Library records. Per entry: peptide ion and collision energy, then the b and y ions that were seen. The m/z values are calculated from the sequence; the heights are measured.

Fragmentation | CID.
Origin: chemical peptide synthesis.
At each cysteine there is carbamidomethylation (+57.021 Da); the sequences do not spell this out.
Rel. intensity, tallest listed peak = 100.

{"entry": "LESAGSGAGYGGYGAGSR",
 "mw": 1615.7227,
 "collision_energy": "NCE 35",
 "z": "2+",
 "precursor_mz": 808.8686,
 "mzs": [243.1339, 262.1510, 319.1725, 330.1660, 390.2096, 401.2031, 444.2039, 447.2310, 458.2245, 472.7147, 508.2332, 536.7440, 545.2566, 580.2599, 602.2780, 608.7707, 610.2944, 644.2892, 667.3158, 673.3151, 724.3373, 730.3366, 752.3266, 887.4006, 893.4000, 944.4221, 950.4214, 1007.4429, 1015.4592, 1072.4806, 1159.5127, 1170.5062, 1216.5342, 1227.5277, 1287.5713, 1298.5648, 1355.5862, 1374.6033, 1442.6183, 1503.6459],
 "intensities": [3, 1, 10, 3, 5, 2, 1, 27, 3, 1, 1, 1, 3, 2, 3, 8, 13, 6, 23, 12, 86, 5, 5, 30, 14, 100, 5, 3, 26, 49, 21, 9, 36, 2, 8, 6, 1, 11, 2, 1],
 "assignment": ["b2", "y2", "y3", "b3", "y4", "b4", "y9(2+)", "y5", "b5", "y10(2+)", "y11(2+)", "y12(2+)", "b6", "y13(2+)", "b7", "y14(2+)", "y6", "y15(2+)", "y7", "b8", "y8", "b9", "y17(2+)", "y9", "b10", "y10", "b11", "b12", "y11", "y12", "y13", "b13", "y14", "b14", "y15", "b15", "b16", "y16", "b17", "y17"]}

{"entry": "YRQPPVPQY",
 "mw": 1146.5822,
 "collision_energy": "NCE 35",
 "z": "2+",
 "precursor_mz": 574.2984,
 "mzs": [182.0812, 273.1452, 310.1397, 320.1717, 371.2057, 407.1925, 419.7321, 448.2303, 483.7614, 492.7667, 506.2609, 545.2831, 603.3137, 642.3358, 700.3665, 741.4042, 828.4250, 838.4570, 966.5156, 984.5261],
 "intensities": [1, 1, 1, 3, 1, 86, 3, 7, 39, 1, 1, 2, 1, 1, 7, 100, 3, 1, 3, 1],
 "assignment": ["y1", "b4(2+)", "y2", "b2", "b6(2+)", "y3", "b7(2+)", "b3", "b8(2+)", "y8(2+)", "y4", "b4", "y5", "b5", "y6", "b6", "y7", "b7", "b8", "y8"]}

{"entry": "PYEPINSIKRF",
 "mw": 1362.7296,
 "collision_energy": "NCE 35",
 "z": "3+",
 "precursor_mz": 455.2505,
 "mzs": [166.0863, 261.1234, 282.1868, 322.1874, 325.7029, 382.7243, 390.1660, 439.2664, 450.2823, 487.2187, 487.7927, 552.3140, 563.3664, 599.8326, 600.3028, 633.8457, 650.3984, 714.3457, 764.4413, 801.3777, 877.5254, 914.4618, 974.5782],
 "intensities": [14, 21, 3, 6, 4, 12, 16, 4, 15, 3, 100, 60, 4, 26, 23, 75, 5, 2, 6, 1, 1, 1, 2],
 "assignment": ["y1", "b2", "y4(2+)", "y2", "y5(2+)", "y6(2+)", "b3", "y7(2+)", "y3", "b4", "y8(2+)", "y9(2+)", "y4", "b10(2+)", "b5", "y10(2+)", "y5", "b6", "y6", "b7", "y7", "b8", "y8"]}

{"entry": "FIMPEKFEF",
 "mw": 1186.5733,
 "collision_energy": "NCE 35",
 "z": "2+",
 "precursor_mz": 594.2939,
 "mzs": [166.0863, 261.1598, 295.1288, 350.1711, 398.6974, 442.1973, 447.2331, 464.2177, 489.2530, 511.7544, 520.7597, 570.2922, 618.2956, 699.3348, 746.3906, 796.3876, 893.4590, 927.4280, 1022.5016, 1040.5121],
 "intensities": [1, 8, 1, 1, 1, 12, 11, 3, 27, 100, 18, 3, 4, 1, 17, 1, 2, 3, 48, 4],
 "assignment": ["y1", "b2", "y2", "y5(2+)", "y6(2+)", "y3", "b7(2+)", "y7(2+)", "b4", "b8(2+)", "y8(2+)", "y4", "b5", "y5", "b6", "y6", "b7", "y7", "b8", "y8"]}

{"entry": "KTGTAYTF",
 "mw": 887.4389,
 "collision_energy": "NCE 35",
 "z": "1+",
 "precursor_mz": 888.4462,
 "mzs": [267.1339, 287.1714, 388.2191, 430.1973, 459.2562, 501.2344, 602.2820, 622.3195, 659.3035, 723.3672, 760.3512],
 "intensities": [2, 1, 8, 7, 19, 1, 2, 91, 8, 100, 23],
 "assignment": ["y2", "b3", "b4", "y3", "b5", "y4", "y5", "b6", "y6", "b7", "y7"]}

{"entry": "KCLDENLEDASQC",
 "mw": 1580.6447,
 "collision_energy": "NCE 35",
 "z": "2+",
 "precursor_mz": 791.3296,
 "mzs": [289.1329, 307.1071, 394.1391, 402.2169, 437.2104, 465.1762, 501.7317, 517.2439, 559.2451, 580.2031, 594.7637, 638.2797, 646.2865, 702.3090, 709.2457, 760.3294, 822.3298, 873.4135, 936.3727, 1002.4561, 1065.4153, 1117.4830, 1180.4423, 1188.5201, 1275.5521, 1293.5264, 1403.6107, 1453.5570],
 "intensities": [17, 17, 30, 12, 1, 14, 2, 13, 10, 35, 17, 11, 25, 42, 44, 21, 17, 67, 20, 93, 9, 42, 8, 100, 58, 3, 60, 1],
 "assignment": ["b2", "y2", "y3", "b3", "b7(2+)", "y4", "b8(2+)", "b4", "b9(2+)", "y5", "b10(2+)", "b11(2+)", "b5", "b12(2+)", "y6", "b6", "y7", "b7", "y8", "b8", "y9", "b9", "y10", "b10", "b11", "y11", "b12", "y12"]}

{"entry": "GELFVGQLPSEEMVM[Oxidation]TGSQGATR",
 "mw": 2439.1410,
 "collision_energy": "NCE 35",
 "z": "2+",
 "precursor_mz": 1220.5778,
 "mzs": [404.2252, 447.2238, 532.2838, 546.2922, 603.3137, 619.3158, 642.2896, 676.3373, 731.3723, 750.3268, 777.3849, 798.8533, 844.4564, 855.3953, 919.4246, 924.4203, 941.5091, 997.4695, 1023.4888, 1028.5411, 1071.0037, 1154.5293, 1157.5837, 1192.0670, 1283.5719, 1286.6263, 1412.6145, 1417.6667, 1499.6465, 1516.7352, 1596.6992, 1663.7706, 1709.7833, 1764.8182, 1821.8397, 1837.8419, 1894.8633, 1908.8718, 1993.9318],
 "intensities": [3, 4, 4, 7, 2, 6, 1, 17, 6, 1, 21, 2, 36, 5, 13, 21, 2, 15, 11, 2, 4, 10, 12, 1, 11, 3, 7, 3, 6, 5, 100, 3, 18, 3, 3, 3, 5, 1, 1],
 "assignment": ["y4", "b4", "y5", "b5", "b6", "y6", "y12(2+)", "y7", "b7", "y14(2+)", "y8", "y15(2+)", "b8", "y16(2+)", "y17(2+)", "y9", "b9", "y19(2+)", "y10", "b10", "y20(2+)", "y11", "b11", "y22(2+)", "y12", "b12", "y13", "b13", "y14", "b14", "y15", "b15", "y16", "b16", "b17", "y17", "y18", "b18", "y19"]}

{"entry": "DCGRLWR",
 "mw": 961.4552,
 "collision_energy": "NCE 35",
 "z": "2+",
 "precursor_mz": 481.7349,
 "mzs": [175.1190, 276.0649, 301.6394, 315.6954, 333.0863, 344.2061, 361.1983, 394.6790, 424.2214, 474.2823, 489.1874, 602.2715, 630.3834, 687.4049, 788.3508, 847.4355],
 "intensities": [2, 1, 1, 1, 1, 2, 2, 1, 100, 2, 1, 1, 1, 1, 4, 1],
 "assignment": ["y1", "b2", "b5(2+)", "y4(2+)", "b3", "y5(2+)", "y2", "b6(2+)", "y6(2+)", "y3", "b4", "b5", "y4", "y5", "b6", "y6"]}

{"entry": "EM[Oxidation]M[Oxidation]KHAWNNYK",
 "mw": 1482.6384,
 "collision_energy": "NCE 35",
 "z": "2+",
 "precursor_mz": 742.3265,
 "mzs": [277.0853, 310.1761, 362.6743, 380.6595, 398.1928, 424.1207, 424.2191, 466.7223, 473.6991, 538.2620, 552.2156, 587.7421, 604.2875, 669.2737, 677.8052, 689.2745, 724.3413, 760.3116, 795.3784, 932.4373, 946.3910, 1060.4338, 1060.5323, 1174.4768, 1207.5677, 1354.6031],
 "intensities": [2, 3, 2, 1, 1, 8, 8, 3, 2, 13, 4, 4, 7, 52, 16, 6, 100, 4, 21, 50, 8, 7, 7, 2, 2, 1],
 "assignment": ["b2", "y2", "y5(2+)", "b6(2+)", "y6(2+)", "b3", "y3", "y7(2+)", "b7(2+)", "y4", "b4", "b9(2+)", "y9(2+)", "b10(2+)", "y10(2+)", "b5", "y5", "b6", "y6", "y7", "b7", "b8", "y8", "b9", "y9", "y10"]}

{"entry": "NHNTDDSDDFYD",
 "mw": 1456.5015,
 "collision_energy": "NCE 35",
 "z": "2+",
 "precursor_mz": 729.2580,
 "mzs": [252.1091, 297.1081, 349.1304, 366.1520, 444.1765, 450.1599, 467.1997, 507.6734, 559.2035, 581.2076, 582.2267, 662.7393, 672.2366, 674.2304, 697.2536, 761.2625, 784.2856, 876.2894, 899.3126, 991.3163, 1014.3395, 1092.3640, 1161.4080, 1206.4070, 1324.4713, 1343.4658],
 "intensities": [1, 17, 1, 1, 3, 1, 1, 2, 2, 17, 4, 100, 1, 2, 6, 2, 3, 2, 6, 1, 15, 1, 71, 1, 1, 1],
 "assignment": ["b2", "y2", "b6(2+)", "b3", "y3", "b8(2+)", "b4", "b9(2+)", "y4", "b10(2+)", "b5", "b11(2+)", "y11(2+)", "y5", "b6", "y6", "b7", "y7", "b8", "y8", "b9", "y9", "b10", "y10", "b11", "y11"]}